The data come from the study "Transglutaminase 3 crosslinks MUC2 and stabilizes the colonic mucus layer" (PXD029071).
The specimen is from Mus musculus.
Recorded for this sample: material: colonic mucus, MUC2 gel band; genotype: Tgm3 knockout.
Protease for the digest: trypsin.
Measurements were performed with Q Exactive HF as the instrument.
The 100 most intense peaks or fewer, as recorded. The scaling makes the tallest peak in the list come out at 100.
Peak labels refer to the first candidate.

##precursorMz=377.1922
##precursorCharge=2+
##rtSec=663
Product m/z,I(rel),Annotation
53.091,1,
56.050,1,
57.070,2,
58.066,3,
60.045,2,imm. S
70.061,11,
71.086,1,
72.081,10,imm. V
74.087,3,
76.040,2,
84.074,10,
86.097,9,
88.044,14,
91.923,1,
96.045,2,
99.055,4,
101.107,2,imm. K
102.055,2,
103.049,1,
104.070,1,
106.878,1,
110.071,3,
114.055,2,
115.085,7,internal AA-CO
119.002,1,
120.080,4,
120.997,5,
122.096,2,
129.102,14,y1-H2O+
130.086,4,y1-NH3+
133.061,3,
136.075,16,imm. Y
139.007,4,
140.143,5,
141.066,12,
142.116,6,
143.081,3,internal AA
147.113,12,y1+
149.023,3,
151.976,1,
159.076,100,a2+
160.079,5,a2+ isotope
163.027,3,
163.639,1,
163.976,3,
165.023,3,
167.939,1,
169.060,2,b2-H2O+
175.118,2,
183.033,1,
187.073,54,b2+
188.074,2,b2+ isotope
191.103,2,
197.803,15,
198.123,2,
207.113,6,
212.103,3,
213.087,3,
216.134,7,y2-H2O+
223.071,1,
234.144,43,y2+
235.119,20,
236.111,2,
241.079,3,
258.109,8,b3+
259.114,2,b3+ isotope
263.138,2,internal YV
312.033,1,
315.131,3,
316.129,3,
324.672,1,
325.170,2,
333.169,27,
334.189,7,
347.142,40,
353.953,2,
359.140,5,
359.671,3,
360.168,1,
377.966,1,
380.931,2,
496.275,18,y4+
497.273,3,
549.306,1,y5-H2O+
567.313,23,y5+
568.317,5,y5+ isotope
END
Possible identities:
1. DAAYVSK (0.80)
2. anything else (0.20)
Observed mass: 752.370 Da